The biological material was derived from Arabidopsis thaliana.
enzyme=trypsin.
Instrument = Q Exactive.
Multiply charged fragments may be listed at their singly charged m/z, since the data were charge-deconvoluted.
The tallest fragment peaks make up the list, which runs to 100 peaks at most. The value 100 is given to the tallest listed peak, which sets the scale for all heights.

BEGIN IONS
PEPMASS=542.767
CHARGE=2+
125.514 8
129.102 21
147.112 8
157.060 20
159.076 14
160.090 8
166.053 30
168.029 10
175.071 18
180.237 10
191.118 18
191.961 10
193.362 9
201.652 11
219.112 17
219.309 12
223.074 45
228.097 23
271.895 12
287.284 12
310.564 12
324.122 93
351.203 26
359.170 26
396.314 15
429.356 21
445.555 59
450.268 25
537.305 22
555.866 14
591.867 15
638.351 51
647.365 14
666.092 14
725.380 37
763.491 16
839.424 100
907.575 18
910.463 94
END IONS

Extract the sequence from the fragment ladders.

Converting the precursor at m/z 542.767 (2+) to neutral mass gives 1083.519 Da.

y-ion ladder, read starting at the C-terminus, from H2O plus a proton (19.018):
y1 147.112: +128.094 = K
y3 351.203: +204.091 = a gap (could be F + G, in either order)
y4 450.268: +99.065 = V
y5 537.305: +87.037 = S
y6 638.351: +101.046 = T
y7 725.380: +87.029 = S
y8 839.424: +114.044 = N
y9 910.463: +71.039 = A
From: last y ion; to: whole peptide (MH+); difference: 174.06 = a gap (could be A + C, or S + S, in either order)

Putting the steps together: [gap 174.06]ANSTSV[gap 204.091]K. This is not a full sequence.

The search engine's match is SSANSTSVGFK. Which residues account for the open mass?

SS weighs 174.064, for the gap of 174.06.
GF weighs 204.090, for the gap of 204.091.
Calculated mass 1083.520 Da; observed 1083.519 Da.

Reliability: 0.99
Peak labels:
- y1-H2O, 129.102
- y1, 147.112
- b2-H2O, 157.060
- int SA, 159.076
- b2, 175.071
- b3-H2O, 228.097
- y3, 351.203
- y4, 450.268
- y5, 537.305
- y6, 638.351
- y7, 725.380
- y8, 839.424
- y9, 910.463